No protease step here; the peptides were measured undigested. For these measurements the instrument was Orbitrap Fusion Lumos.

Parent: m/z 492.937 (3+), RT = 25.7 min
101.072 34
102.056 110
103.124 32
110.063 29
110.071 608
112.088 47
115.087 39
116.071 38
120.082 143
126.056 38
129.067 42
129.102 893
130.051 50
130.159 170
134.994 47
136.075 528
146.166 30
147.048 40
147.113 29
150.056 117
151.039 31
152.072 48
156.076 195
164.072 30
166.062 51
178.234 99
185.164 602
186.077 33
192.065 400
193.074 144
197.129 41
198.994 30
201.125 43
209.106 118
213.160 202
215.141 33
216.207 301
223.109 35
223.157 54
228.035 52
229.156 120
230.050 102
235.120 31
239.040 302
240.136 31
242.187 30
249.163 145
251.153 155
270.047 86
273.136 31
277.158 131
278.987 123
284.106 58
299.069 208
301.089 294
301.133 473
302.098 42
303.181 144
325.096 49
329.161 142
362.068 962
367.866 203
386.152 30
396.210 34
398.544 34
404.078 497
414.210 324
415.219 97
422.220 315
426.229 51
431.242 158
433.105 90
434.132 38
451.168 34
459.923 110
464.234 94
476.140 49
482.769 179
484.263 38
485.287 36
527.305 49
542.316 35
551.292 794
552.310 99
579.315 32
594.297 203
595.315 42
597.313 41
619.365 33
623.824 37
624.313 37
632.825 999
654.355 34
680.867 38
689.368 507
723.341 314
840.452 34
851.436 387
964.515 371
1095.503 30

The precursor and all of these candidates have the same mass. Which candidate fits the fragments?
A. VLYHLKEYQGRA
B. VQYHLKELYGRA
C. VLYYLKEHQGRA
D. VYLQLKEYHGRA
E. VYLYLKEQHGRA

Pick A, VLYHLKEYQGRA. Matched ions (b and y): 12 for A, 3 for B, 6 for C, 3 for D and 3 for E.

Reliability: 0.99
What each peak is:
y(3): 303.18
y(4): 431.24
y(5): 594.30
y(6): 723.34
y(7): 851.44
y(7)^2: 426.23
y(8): 964.52
y(8)^2: 482.77
y(9)^2: 551.29
y(9)^3: 367.87
y(10)^2: 632.83
y(10)^3: 422.22
y(11)^2: 689.37
b(2): 213.16
y(4)-NH3: 414.21
y(10)-H2O^2: 623.82
y(10)-NH3^2: 624.31
y(11)-NH3^2: 680.87
a(2): 185.16
int. LK: 242.19
immonium Q: 101.07
immonium E: 102.06
immonium H: 110.07
immonium R-NH3: 112.09
immonium Y: 136.08